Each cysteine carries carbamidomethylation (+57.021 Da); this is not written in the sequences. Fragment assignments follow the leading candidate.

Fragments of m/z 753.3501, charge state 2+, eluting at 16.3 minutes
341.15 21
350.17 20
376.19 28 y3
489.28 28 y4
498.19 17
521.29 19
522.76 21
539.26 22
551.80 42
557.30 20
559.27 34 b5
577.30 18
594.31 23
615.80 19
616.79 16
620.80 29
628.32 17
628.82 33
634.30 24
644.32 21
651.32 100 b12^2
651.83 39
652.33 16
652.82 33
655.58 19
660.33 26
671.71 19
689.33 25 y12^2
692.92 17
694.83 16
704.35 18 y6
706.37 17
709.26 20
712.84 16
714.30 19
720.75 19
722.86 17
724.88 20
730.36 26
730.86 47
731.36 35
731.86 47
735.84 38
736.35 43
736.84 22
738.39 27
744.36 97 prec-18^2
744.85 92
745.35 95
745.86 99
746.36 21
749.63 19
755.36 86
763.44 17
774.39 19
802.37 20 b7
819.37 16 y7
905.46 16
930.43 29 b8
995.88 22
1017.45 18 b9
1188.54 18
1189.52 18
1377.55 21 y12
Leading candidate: KNNSDKDQSLGNW, near certain, 99%
Formula: C62H96N20O24
Calculated mass: 1504.6906 Da
Mass error: -3.3 ppm
Intensity explained: 22%
Bond coverage: 8 of 12
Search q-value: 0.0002
Source protein: Lamin-B2 (LMNB2, Q03252)
Species: Homo sapiens
Observed mass: 1504.686 Da

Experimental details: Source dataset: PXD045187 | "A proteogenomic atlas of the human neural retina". Taxonomy: Homo sapiens. Sample details: material: neural retina; clinical group: healthy (no visual impairment). Proteolytic enzyme: chymotrypsin. Measured on timsTOF Pro 2. The fragment scans are low resolution (about ±0.5 m/z).